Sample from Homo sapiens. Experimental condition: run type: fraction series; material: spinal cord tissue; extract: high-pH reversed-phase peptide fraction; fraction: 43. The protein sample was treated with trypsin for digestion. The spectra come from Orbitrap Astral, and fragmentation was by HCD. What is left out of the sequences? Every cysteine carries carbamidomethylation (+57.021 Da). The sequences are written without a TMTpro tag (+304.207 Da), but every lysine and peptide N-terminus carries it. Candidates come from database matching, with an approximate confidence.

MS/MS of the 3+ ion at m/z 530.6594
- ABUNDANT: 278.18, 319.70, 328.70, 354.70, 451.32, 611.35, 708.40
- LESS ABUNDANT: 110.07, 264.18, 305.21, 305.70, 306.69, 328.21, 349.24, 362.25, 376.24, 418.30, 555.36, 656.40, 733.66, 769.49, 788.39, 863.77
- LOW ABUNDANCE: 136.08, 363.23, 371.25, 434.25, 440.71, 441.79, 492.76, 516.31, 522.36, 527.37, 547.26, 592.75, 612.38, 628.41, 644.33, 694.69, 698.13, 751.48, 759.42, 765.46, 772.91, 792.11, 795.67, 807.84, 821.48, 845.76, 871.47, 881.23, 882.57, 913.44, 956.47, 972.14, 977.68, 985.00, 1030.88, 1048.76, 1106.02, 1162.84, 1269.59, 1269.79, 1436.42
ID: LHTLIPCK
Estimated confidence: almost certain, 99%
Modified residues: only the fixed ones | Elemental formula: C60[13C]14H126N14[15N]4O17S | Theoretical neutral mass: 1588.9620 Da | Error: -3.5 ppm | Cleavages seen: 7 of 7 | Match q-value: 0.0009 | Protein: Mitofusin-1 (MFN1, Q8IWA4) | Residues: 492-499 | Residues whose order the peaks leave open: none
Matched peaks: 319.70 b3-H2O++, 328.70 b3++, 278.18 b2++, 708.40 y3, 611.35 y2, 354.70 y3++, 451.32 y1, 110.07 imm(H), 418.30 b1, 555.36 b2, 376.24 b4-H2O++, 305.21 whole tag, 656.40 b3, 769.49 b4, 882.57 b5, 751.48 b4-H2O, 821.48 y4, 527.37 a2, 628.41 a3, 441.79 b5++